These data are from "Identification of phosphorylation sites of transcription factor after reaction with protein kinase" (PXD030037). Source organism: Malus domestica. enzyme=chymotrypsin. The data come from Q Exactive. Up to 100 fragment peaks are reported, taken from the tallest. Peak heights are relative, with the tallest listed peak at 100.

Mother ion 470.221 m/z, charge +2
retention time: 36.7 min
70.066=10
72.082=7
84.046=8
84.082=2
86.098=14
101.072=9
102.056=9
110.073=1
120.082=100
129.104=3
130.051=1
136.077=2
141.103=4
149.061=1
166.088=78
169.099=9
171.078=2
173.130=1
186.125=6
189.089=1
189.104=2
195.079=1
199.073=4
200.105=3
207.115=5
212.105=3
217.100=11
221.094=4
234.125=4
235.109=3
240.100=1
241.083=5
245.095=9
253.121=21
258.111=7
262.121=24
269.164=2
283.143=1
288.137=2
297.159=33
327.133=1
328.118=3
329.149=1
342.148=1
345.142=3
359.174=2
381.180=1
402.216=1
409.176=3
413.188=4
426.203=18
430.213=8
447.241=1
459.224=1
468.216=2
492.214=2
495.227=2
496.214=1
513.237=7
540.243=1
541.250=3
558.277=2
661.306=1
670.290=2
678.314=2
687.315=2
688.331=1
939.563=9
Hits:
1. FNPAQESF (99%)
Calculated monoisotopic mass: 938.4134 Da
Intensity explained: 79%
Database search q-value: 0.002
Order taken from the database: F1-N2
Marked peaks:
* 120.082 = F immonium
* 166.088 = y1
* 297.159 = internal-PAQ
* 262.121 = b2
* 253.121 = y2
* 426.203 = internal-PAQE
* 70.066 = P immonium
* 169.099 = internal-PA
* 101.072 = Q immonium
* 102.056 = E immonium
* 245.095 = b2-NH3
* 84.046 = E-H2O immonium
* 430.213 = b4
* 258.111 = internal-QE
* 513.237 = internal-PAQES
* 141.103 = internal-PA-CO
* 413.188 = b4-NH3
* 234.125 = a2
* 235.109 = y2-H2O
* 345.142 = internal-QES
* 541.250 = b5-NH3
* 200.105 = internal-AQ
* 212.105 = internal-NP
* 359.174 = b3
* 670.290 = b6-NH3
* 492.214 = y4-H2O
* 558.277 = b5
* 678.314 = y6
* 687.315 = b6
* 342.148 = b3-NH3
* 283.143 = internal-NPA
* 327.133 = internal-QES-H2O
* 240.100 = internal-QE-H2O
* 402.216 = a4
* 329.149 = internal-AQE